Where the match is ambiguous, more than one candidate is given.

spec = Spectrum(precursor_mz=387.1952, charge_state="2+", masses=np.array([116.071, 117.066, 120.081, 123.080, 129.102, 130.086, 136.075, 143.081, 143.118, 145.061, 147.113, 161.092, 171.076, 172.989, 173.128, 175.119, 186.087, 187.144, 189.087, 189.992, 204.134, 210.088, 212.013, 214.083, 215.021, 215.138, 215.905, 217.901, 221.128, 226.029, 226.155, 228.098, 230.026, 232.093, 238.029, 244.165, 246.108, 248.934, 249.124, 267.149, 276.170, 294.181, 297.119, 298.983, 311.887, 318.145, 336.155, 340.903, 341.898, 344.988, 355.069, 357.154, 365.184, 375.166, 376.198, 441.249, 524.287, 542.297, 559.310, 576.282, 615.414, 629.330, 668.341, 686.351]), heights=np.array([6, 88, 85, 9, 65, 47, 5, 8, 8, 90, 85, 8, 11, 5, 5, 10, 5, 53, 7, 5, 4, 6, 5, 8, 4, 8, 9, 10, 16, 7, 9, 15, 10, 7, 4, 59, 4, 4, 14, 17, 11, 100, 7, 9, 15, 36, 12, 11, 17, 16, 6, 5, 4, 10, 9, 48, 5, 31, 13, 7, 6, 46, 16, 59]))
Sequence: SGSTFFK
Certainty: very high, 99%
Molecular formula: C36H52N8O11 | Calculated mass: 772.3756 Da | Mass error: +0.4 ppm | Intensity explained: 69% | Bonds covered: 6 of 6 | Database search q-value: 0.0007 | Protein: Ferredoxin--NADP reductase (Synpcc7942_0978, Q31PL1) | Position in protein: 42-48 | Organism: Synechococcus elongatus | Measured neutral mass: 772.376 Da | Residues the ladder does not order: none
Assigned peaks: 117.066 is a2, 120.081 is imm. F, 129.102 is y1-H2O, 130.086 is y1-NH3, 145.061 is b2, 147.113 is y1, 161.092 is internal-ST-CO, 171.076 is internal-ST-H2O, 189.087 is internal-ST, 214.083 is b3-H2O, 221.128 is internal-TF-CO, 228.098 is internal-GST-H2O, 232.093 is b3, 246.108 is internal-GST, 249.124 is internal-TF, 276.170 is y2-H2O, 294.181 is y2, 318.145 is internal-STF-H2O, 336.155 is internal-STF, 441.249 is y3, 524.287 is y4-H2O, 542.297 is y4, 629.330 is y5, 668.341 is y6-H2O, 686.351 is y6

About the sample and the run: The origin of the sample is Synechococcus elongatus PCC 7942 = FACHB-805. The protein sample was treated with trypsin for digestion. Instrument = Q Exactive. Note that fragments of known charge are reported as if singly charged.